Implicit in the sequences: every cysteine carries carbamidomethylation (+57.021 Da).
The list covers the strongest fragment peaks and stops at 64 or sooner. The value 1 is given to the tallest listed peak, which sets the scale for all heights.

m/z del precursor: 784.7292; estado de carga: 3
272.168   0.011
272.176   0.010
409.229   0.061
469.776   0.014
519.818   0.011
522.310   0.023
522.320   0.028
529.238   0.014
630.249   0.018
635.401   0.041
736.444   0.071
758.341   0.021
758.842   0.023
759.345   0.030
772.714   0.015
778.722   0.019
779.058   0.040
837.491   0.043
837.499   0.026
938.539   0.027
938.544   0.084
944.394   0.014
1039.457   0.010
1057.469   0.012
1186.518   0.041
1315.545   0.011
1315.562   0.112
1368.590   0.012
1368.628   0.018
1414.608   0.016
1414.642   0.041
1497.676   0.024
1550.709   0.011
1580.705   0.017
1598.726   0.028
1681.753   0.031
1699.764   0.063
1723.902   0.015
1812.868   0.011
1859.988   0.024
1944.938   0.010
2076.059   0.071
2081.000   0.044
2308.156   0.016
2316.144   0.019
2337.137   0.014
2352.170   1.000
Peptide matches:
* FETDHWQLEEVTTTLLHPR, probability 0.99
Formula: C106H158N28O33
Calculated mass: 2351.1546 Da
Precursor mass error: +4.7 ppm
Share of listed intensity explained: 87%
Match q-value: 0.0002
Matched peaks:
272.168   0.011 (y2)
272.176   0.010 (none)
409.229   0.061 (y3)
469.776   0.014 (y8^2+)
519.818   0.011 (none)
522.310   0.023 (none)
522.320   0.028 (y4)
529.238   0.014 (b8^2+)
630.249   0.018 (b5)
635.401   0.041 (y5)
736.444   0.071 (y6)
758.341   0.021 (b12^2+)
758.842   0.023 (b12^2+ 13C)
759.345   0.030 (b12^2+ 13C2)
772.714   0.015 (none)
778.722   0.019 (prec-H2O^3+)
779.058   0.040 (prec-NH3^3+)
837.491   0.043 (y7)
837.499   0.026 (none)
938.539   0.027 (none)
938.544   0.084 (y8)
944.394   0.014 (b7)
1039.457   0.010 (b8-H2O)
1057.469   0.012 (b8)
1186.518   0.041 (b9)
1315.545   0.011 (none)
1315.562   0.112 (b10)
1368.590   0.012 (none)
1368.628   0.018 (none)
1414.608   0.016 (none)
1414.642   0.041 (b11)
1497.676   0.024 (b12-H2O)
1550.709   0.011 (none)
1580.705   0.017 (none)
1598.726   0.028 (b13-H2O)
1681.753   0.031 (none)
1699.764   0.063 (b14-H2O)
1723.902   0.015 (none)
1812.868   0.011 (b15-H2O)
1859.988   0.024 (y15)
1944.938   0.010 (none)
2076.059   0.071 (y17)
2081.000   0.044 (b17)
2308.156   0.016 (none)
2316.144   0.019 (none)
2337.137   0.014 (none)
2352.170   1.000 (prec)

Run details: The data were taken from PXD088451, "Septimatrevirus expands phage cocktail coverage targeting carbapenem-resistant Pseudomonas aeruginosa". Enzymatic digestion was performed using trypsin. Analysis was carried out on timsTOF HT.